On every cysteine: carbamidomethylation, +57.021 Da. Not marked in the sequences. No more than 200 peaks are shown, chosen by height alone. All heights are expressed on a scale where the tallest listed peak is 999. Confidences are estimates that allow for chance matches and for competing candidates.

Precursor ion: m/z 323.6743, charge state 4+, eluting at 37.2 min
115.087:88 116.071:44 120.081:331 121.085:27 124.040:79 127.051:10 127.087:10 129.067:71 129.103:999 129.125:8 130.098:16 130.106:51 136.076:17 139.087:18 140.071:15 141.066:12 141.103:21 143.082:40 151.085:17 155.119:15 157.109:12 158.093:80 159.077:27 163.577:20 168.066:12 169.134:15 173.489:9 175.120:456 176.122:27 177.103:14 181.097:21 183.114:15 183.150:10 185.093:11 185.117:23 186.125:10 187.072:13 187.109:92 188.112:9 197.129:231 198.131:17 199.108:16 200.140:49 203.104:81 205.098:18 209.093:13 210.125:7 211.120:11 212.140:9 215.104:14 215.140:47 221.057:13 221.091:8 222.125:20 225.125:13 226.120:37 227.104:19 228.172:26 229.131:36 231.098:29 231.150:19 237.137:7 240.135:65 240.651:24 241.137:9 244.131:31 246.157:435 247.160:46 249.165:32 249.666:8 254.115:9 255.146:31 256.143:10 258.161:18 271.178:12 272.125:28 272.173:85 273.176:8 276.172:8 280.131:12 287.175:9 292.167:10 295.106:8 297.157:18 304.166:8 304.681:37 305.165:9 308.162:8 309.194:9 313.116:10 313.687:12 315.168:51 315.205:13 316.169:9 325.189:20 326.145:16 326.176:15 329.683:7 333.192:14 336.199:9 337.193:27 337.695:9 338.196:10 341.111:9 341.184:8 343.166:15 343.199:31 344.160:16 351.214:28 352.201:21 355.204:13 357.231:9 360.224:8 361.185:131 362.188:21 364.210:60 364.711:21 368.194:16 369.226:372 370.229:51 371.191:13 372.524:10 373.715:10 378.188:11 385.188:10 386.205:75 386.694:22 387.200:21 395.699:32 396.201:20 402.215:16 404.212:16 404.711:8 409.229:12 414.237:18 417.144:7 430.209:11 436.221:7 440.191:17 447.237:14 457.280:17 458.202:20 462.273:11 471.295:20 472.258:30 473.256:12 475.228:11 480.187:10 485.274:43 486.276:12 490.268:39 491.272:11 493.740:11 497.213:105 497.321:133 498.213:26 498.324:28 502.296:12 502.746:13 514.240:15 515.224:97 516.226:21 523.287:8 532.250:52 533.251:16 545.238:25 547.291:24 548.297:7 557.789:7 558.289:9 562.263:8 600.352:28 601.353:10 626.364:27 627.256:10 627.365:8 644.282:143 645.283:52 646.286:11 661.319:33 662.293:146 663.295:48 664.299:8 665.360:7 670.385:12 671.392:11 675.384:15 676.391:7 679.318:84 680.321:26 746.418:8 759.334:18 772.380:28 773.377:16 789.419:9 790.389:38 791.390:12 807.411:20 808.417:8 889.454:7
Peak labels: 175.120 [y(1)] | 246.157 [y(2)] | 361.185 [y(3)] | 181.097 [y(3)++] | 475.228 [y(4)] | 532.250 [y(5)] | 679.318 [y(6)] | 807.411 [y(7)] | 404.212 [y(7)++] | 143.082 [b(2)] | 271.178 [b(3)] | 386.205 [b(4)] | 485.274 [b(5)] | 409.229 [b(8)++] | 157.109 [y(1)-H2O] | 158.093 [y(1)-NH3] | 229.131 [y(2)-NH3] | 344.160 [y(3)-NH3] | 458.202 [y(4)-NH3] | 514.240 [y(5)-H2O] | 515.224 [y(5)-NH3] | 662.293 [y(6)-NH3] | 790.389 [y(7)-NH3] | 395.699 [y(7)-NH3++] | 889.454 [y(8)-NH3] | 502.746 [y(9)-NH3++] | 127.087 [b(3)-H2O++] | 368.194 [b(4)-H2O] | 185.093 [b(4)-NH3++] | 115.087 [a(2)] | 457.280 [a(5)] | 315.168 [AKD internal] | 333.192 [KFG internal] | 343.199 [KDV internal] | 414.237 [AKDV internal] | 447.237 [KFGN internal] | 471.295 [KDVK internal] | 490.268 [DVKF internal] | 120.081 [F immonium] | 121.085 [F immonium isotope] | 176.122 [y(1) isotope] | 247.160 [y(2) isotope] | 316.169 [AKD internal isotope] | 362.188 [y(3) isotope] | 396.201 [y(7)-NH3++ isotope] | 404.711 [y(7)++ isotope] | 486.276 [b(5) isotope] | 491.272 [DVKF internal isotope] | 516.226 [y(5)-NH3 isotope] | 533.251 [y(5) isotope] | 663.295 [y(6)-NH3 isotope] | 664.299 [y(6)-NH3 2nd isotope] | 680.321 [y(6) isotope] | 791.390 [y(7)-NH3 isotope] | 808.417 [y(7) isotope]
Proposed peptides:
1) AAKDVKFGNDAR [99%]
Monoisotopic mass: 1290.6680 Da
Precursor mass error: +0.0 ppm
Intensity explained: 38%
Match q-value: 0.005
Precursor neutral mass: 1290.668 Da

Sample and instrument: Protein cleavage by trypsin. Fragmentation: HCD.